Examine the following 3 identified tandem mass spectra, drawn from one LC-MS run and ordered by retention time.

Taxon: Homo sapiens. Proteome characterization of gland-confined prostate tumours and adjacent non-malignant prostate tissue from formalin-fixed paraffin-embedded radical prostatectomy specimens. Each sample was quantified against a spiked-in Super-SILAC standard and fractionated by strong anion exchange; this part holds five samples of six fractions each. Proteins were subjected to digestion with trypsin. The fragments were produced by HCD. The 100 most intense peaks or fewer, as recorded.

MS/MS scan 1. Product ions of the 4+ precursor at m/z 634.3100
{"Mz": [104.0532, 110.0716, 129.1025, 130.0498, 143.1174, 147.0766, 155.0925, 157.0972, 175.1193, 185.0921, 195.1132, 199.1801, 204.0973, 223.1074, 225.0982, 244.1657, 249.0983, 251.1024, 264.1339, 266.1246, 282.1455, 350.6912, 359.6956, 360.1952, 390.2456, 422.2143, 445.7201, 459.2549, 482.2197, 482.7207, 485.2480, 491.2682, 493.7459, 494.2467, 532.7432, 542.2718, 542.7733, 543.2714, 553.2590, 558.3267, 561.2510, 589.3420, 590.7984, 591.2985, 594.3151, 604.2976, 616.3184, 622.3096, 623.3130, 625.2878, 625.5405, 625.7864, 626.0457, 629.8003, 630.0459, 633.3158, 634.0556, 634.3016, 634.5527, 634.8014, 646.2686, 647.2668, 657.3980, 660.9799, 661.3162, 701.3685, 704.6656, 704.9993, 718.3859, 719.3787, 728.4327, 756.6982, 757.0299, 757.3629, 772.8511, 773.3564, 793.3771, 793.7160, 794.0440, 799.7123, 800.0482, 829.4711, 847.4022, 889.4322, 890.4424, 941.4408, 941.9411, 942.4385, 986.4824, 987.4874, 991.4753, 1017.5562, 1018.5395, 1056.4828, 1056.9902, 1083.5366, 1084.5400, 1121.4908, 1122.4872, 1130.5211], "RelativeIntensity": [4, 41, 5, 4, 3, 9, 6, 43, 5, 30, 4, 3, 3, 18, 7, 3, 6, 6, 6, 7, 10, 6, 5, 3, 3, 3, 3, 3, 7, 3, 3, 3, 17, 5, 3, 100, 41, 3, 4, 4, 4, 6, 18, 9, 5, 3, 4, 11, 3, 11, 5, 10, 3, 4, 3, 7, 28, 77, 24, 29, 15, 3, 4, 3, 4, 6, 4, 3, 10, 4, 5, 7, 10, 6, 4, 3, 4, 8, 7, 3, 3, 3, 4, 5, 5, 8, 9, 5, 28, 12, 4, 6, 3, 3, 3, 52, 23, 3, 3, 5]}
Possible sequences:
1. (+43.01)-GGGGGRGGLHDFRSPPPGMGLNQNR | high
Monoisotopic mass: 2533.2105 Da
Fragment ions:
542.2718,y10²⁺
1083.5366,y10
157.0972,int. SP-CO
110.0716,immonium H
542.7733,y10²⁺+i
185.0921,int. SP
986.4824,y9
1084.5400,y10+i
590.7984,y11²⁺
493.7459,y9²⁺
987.4874,y9+i
282.1455,int. SPP
591.2985,y11²⁺+i
701.3685,y6
264.1339,int. SPP-H2O
175.1193,y1
889.4322,y8
494.2467,y9²⁺+i
890.4424,y8+i
195.1132,int. PP
104.0532,immonium M
543.2714,y10²⁺+2i

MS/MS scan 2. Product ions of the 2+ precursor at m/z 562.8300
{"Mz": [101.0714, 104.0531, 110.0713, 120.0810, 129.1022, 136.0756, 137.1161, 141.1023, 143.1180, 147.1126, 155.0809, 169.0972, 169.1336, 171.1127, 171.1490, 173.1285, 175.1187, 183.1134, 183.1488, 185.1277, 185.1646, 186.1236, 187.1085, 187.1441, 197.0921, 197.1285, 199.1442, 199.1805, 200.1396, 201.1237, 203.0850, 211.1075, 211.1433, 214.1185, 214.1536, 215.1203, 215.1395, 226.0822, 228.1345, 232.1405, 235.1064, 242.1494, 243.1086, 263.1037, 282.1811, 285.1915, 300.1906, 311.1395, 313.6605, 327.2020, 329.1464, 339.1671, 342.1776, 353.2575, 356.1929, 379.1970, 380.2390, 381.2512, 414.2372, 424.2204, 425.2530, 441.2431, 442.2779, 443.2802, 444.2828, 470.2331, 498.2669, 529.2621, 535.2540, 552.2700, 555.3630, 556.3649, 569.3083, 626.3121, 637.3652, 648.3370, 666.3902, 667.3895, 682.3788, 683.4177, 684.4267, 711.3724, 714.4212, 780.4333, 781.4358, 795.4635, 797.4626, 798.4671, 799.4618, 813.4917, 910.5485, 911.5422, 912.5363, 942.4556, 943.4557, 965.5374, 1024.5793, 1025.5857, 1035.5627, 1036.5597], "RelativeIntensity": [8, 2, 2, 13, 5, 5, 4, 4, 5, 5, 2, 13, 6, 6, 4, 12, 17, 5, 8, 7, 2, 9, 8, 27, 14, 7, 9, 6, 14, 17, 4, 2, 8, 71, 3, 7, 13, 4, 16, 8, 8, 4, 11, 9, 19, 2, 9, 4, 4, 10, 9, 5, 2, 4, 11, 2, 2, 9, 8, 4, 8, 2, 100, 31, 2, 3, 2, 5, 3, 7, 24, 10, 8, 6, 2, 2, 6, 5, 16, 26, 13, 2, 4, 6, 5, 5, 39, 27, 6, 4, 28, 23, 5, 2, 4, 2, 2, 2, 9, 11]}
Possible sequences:
1. VNLNQIPLGR isolated at M+1 | high
Monoisotopic mass: 1122.6509 Da
Fragment ions:
442.2779,y4
214.1185,b2
797.4626,y7
443.2802,y4+i
910.5485,y8
798.4671,y7+i
683.4177,y6
555.3630,y5
175.1187,y1
228.1345,int. NL
682.3788,b6
197.0921,b2-NH3
200.1396,int. NL-CO
684.4267,y6+i
243.1086,int. NQ
356.1929,int. LNQ
556.3649,y5+i
327.2020,b3
381.2512,int. IPLG
186.1236,a2
425.2530,y4-NH3
232.1405,y2
101.0714,immonium Q
183.1488,int. IP-CO
569.3083,b5
211.1433,int. IP
552.2700,b5-NH3
215.1203,b2+i
171.1127,int. LG
666.3902,y6-NH3
780.4333,y7-NH3
143.1180,int. LG-CO
781.4358,y7-NH3+i
667.3895,y6-NH3+i
424.2204,b4-NH3
242.1494,int. QI
470.2331,int. NLNQ
214.1536,int. QI-CO
342.1776,int. NLN
441.2431,b4
1024.5793,y9
444.2828,y4+2i
1025.5857,y9+i

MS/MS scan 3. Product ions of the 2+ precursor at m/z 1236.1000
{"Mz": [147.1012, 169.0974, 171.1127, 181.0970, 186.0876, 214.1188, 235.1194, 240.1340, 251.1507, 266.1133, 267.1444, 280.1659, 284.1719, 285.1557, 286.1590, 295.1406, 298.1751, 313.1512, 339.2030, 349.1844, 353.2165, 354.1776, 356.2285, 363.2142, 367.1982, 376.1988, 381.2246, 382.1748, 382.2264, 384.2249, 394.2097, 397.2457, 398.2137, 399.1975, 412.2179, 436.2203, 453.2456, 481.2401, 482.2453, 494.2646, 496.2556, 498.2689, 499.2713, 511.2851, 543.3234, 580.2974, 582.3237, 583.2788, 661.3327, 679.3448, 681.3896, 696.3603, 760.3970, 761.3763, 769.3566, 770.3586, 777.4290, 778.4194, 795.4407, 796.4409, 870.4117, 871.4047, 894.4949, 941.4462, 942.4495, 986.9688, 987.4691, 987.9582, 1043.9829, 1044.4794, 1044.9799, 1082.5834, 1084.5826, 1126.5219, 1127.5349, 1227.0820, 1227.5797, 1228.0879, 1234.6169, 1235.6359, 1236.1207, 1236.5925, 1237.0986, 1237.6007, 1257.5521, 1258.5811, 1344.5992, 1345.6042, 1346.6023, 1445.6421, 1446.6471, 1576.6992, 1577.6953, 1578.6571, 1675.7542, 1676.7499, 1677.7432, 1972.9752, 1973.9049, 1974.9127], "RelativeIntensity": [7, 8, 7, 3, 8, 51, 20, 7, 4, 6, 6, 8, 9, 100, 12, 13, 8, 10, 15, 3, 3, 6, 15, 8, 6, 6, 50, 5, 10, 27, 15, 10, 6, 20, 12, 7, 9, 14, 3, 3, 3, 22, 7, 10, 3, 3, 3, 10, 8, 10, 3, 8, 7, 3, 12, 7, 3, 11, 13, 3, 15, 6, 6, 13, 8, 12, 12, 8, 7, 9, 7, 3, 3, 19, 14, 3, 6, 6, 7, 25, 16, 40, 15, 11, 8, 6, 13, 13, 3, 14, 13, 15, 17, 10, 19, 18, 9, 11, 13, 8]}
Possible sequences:
1. VNAVNPTVVMTSMGQATWSDPHK isolated at M+1 | high
Monoisotopic mass: 2469.1781 Da
Fragment ions:
285.1557,b3
214.1188,b2
381.2246,y3
384.2249,b4
498.2689,b5
235.1194,int. PH
399.1975,int. NAVN
1126.5219,y10
1675.7542,y15
1676.7499,y15+i
1577.6953,y14+i
356.2285,a4
870.4117,y7
1576.6992,y14
481.2401,b5-NH3
1127.5349,y10+i
1445.6421,y13
941.4462,y8
295.1406,int. NPT-H2O
1345.6042,y12+i
1446.6471,y13+i
795.4407,b8
1344.5992,y12
987.4691,y18²⁺+i
986.9688,y18²⁺
286.1590,b3+i
769.3566,y6
412.2179,int. VNPT
778.4194,b8-NH3
397.2457,int. PTVV
583.2788,y5
679.3448,b7-NH3
313.1512,int. NPT
382.2264,y3+i
284.1719,y2
1044.4794,y19²⁺+i
1677.7432,y15+2i
298.1751,int. PTV
1257.5521,y11
363.2142,y3-H2O
186.0876,int. NA
942.4495,y8+i
280.1659,int. PTV-H2O
696.3603,b7
1044.9799,y19²⁺+2i
770.3586,y6+i
171.1127,int. AV
1043.9829,y19²⁺
499.2713,b5+i
1228.0879,p-NH3²⁺+2i
267.1444,b3-H2O
894.4949,b9
1227.5797,p-NH3²⁺+i
367.1982,b4-NH3
796.4409,b8+i
1227.0820,p-NH3²⁺
482.2453,b5-NH3+i
777.4290,b8-H2O
1346.6023,y12+2i
496.2556,y4